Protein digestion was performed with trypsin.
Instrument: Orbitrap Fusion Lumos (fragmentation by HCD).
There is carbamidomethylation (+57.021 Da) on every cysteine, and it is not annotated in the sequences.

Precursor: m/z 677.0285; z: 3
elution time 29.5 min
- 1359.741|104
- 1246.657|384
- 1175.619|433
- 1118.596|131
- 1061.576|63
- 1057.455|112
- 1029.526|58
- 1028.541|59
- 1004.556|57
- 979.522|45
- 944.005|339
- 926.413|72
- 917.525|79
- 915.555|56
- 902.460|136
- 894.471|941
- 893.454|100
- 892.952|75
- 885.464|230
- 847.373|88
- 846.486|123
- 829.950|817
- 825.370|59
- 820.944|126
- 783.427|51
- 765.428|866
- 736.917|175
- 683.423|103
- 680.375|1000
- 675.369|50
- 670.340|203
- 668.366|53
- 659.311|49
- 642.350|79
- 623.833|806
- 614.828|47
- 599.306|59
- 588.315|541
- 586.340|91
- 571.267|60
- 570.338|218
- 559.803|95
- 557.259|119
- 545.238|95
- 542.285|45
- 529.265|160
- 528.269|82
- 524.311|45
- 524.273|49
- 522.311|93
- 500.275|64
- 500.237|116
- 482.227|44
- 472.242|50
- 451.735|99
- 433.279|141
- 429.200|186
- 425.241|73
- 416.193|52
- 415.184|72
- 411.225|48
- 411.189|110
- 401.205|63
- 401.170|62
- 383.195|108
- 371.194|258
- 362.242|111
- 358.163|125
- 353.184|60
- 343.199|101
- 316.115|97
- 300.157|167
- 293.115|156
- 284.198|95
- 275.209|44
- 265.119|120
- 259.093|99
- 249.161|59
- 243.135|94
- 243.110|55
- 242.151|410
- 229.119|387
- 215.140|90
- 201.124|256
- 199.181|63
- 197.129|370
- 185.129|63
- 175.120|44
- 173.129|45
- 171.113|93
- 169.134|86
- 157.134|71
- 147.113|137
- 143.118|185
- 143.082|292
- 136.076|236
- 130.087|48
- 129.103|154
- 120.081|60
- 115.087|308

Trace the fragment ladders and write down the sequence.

The precursor at m/z 677.0285 with charge 3+ has a neutral mass of 2028.064 Da.

Stepping through the y ions from the C-terminus, beginning from water plus a proton (19.018):
y1 147.113: +128.095 = K
y2 275.209: +128.096 = K
y3 362.242: +87.033 = S
y4 433.279: +71.037 = A
y5 570.338: +137.059 = H
y6 683.423: +113.085 = L/I
y7 846.486: +163.063 = Y
y8 917.525: +71.039 = A
y9 1004.556: +87.031 = S
y10 1061.576: +57.020 = G
y11 1118.596: +57.020 = G
y12 1175.619: +57.023 = G
y13 1246.657: +71.038 = A
y14 1359.741: +113.084 = L/I
Final y -> MH+: 669.33 = residues not identified by this step

b-ion series, N-terminus onward, starting at 1.007 (a proton):
b2 143.082: +142.075 = a gap consistent with A + A
b3 242.151: +99.069 = V
b4 371.194: +129.043 = E
b5 500.237: +129.043 = E
b6 557.259: +57.022 = G
b7 670.340: +113.081 = L/I
b8 783.427: +113.087 = L/I

From these steps alone: [142.075]VEEGLLAGGGSAYLHASKK. Each L may be isoleucine.

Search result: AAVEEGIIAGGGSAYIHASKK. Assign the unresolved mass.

AA accounts for the 142.075 gap (calc. 142.074).
Calculated mass 2028.064 Da; observed 2028.064 Da.

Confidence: secure
Explained peaks: 115.087 (a(2)), 129.103 (y(1)-H2O), 130.087 (y(1)-NH3), 136.076 (immonium Y), 143.082 (b(2)), 143.118 (AV-CO internal), 147.113 (y(1)), 157.134 (IA-CO internal), 171.113 (AV internal), 185.129 (IA internal), 201.124 (VE-CO internal), 229.119 (VE internal), 242.151 (b(3)), 243.110 (AGGG internal), 259.093 (EE internal), 275.209 (y(2)), 284.198 (GII internal), 300.157 (AVE internal), 316.115 (EEG internal), 343.199 (a(4)), 353.184 (b(4)-H2O), 358.163 (VEE internal), 362.242 (y(3)), 371.194 (b(4)), 415.184 (VEEG internal), 429.200 (AVEE internal), 433.279 (y(4)), 472.242 (a(5)), 482.227 (b(5)-H2O), 500.237 (b(5)), 529.265 (a(6)), 557.259 (b(6)), 559.803 (y(11)^2+), 570.338 (y(5)), 588.315 (y(12)^2+), 614.828 (y(13)-H2O^2+), 623.833 (y(13)^2+), 642.350 (a(7)), 670.340 (b(7)), 680.375 (y(14)^2+), 683.423 (y(6)), 736.917 (y(15)^2+), 765.428 (y(16)^2+), 783.427 (b(8)), 820.944 (y(17)-H2O^2+), 829.950 (y(17)^2+), 846.486 (y(7)), 885.464 (y(18)-H2O^2+), 894.471 (y(18)^2+), 917.525 (y(8)), 944.005 (y(19)^2+), 979.522 (y(20)^2+), 1004.556 (y(9)), 1061.576 (y(10)), 1118.596 (y(11)), 1175.619 (y(12)), 1246.657 (y(13)), 1359.741 (y(14))